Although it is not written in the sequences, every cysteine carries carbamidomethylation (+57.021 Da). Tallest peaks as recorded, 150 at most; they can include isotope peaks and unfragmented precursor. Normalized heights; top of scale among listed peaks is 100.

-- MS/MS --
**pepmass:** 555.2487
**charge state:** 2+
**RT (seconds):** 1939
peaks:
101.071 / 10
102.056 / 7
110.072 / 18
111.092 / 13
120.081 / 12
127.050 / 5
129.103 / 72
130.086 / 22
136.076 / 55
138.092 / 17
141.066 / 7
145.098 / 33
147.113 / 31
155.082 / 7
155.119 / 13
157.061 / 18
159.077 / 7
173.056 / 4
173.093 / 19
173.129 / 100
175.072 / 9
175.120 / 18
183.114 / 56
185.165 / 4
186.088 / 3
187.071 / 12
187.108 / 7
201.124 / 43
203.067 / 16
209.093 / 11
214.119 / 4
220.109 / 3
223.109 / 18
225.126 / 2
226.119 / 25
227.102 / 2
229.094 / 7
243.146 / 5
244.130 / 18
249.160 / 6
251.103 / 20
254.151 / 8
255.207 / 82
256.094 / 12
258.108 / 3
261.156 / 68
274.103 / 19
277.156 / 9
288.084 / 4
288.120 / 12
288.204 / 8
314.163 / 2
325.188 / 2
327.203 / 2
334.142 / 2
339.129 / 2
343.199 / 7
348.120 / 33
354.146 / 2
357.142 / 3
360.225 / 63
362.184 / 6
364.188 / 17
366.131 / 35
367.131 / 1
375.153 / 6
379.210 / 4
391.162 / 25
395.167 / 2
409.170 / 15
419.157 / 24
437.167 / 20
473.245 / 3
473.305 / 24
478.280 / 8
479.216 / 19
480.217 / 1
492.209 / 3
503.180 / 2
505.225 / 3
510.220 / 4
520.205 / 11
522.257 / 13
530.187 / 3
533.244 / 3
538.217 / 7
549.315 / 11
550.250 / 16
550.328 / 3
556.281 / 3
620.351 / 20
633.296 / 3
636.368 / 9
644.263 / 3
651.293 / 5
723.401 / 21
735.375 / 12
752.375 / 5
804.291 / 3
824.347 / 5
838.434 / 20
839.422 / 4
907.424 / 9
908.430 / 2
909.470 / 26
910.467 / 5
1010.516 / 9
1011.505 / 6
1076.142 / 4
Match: SDGDDAAVGFR, probability 0.90
Mods: none
Formula: C45H68N14O19
Calculated mass: 1108.4785 Da
Source protein: Sulfatase-modifying factor enzyme-like domain-containing protein (HMPREF9195_00570, A0AA87TFT5)
Residues: 641-651
Order not shown by the fragments: S1-D2, G3-D4, G9-F10
Fragment matches:
| m/z | ion |
|---|---|
| 620.351 | y6 |
| 175.120 | y1 |
| 203.067 | b2 |
| 120.081 | imm(F) |
| 735.375 | y7 |
| 549.315 | y5 |
| 175.072 | a2 |
| 907.424 | y9 |
| 478.280 | y4 |
| 362.184 | y3-NH3 |
| 379.210 | y3 |
| 908.430 | y9 isotope |
Likely co-fragmented peptide: VTADSYIVNK (2+), giving y1 147.113, b2 201.124, y2 261.156, y3 360.225, y4 473.305, y5 636.368, y6 723.401, y7 838.434, y8 909.470, y9 1010.516

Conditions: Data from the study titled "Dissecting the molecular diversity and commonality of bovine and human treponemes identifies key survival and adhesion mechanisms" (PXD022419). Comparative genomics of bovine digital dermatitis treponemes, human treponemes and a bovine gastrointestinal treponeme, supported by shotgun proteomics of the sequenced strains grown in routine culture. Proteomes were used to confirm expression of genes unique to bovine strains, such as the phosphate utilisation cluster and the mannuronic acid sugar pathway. Recorded for this sample: material: cell pellet. Cleaved with trypsin. Data were collected on Q Exactive.